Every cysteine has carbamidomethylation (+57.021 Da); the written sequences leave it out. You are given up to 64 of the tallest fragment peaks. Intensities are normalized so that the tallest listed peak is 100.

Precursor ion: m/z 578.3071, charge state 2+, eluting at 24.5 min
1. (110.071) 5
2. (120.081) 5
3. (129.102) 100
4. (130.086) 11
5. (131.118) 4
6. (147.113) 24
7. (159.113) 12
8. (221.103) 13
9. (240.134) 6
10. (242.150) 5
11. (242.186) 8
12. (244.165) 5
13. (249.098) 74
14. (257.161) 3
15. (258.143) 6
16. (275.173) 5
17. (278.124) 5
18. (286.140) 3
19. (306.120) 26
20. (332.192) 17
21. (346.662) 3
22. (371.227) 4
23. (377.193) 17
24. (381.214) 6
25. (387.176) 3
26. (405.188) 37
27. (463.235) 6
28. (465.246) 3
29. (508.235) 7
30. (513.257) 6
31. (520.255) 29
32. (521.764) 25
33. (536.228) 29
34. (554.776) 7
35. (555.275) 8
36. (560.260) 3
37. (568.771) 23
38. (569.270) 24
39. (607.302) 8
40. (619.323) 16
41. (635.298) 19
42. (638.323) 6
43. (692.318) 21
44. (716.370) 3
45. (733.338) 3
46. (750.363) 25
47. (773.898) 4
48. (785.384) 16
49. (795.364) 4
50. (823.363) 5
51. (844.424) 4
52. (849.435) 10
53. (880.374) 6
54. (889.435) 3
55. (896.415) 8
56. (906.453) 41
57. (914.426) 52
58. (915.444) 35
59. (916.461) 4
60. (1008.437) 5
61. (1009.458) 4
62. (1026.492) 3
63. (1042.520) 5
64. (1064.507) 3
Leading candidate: LKEFQESFK
P(correct): 99%
Molecular formula: C54H82N12O16 | Precursor mass error: +2.1 ppm | Explained intensity: 30% | Protein match: Microtubule-actin cross-linking factor 1, isoforms 1/2/3/4 (Macf1, Q9QXZ0) | Residues: 4976-4984 | Taxon: Mus musculus | Residues whose order the peaks leave open: F4-E6, S7-F8
Fragment ions: {"120.081": "immonium F", "129.102": "y1-18", "130.086": "y1-17", "147.113": "y1", "242.186": "b2", "371.227": "b3", "381.214": "y3", "521.764": "y8^2", "785.384": "y6", "844.424": "b7-18", "896.415": "y7-18", "914.426": "y7", "1042.520": "y8"}

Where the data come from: The sample was sourced from Mus musculus. Conditions of this sample: material: primary myoblasts; genotype: floxed control (Tnf flox); time: 2 days differentiation; extract: cytoplasmic protein fraction. Proteins were digested with trypsin. Measured on Orbitrap Exploris 480 (HCD).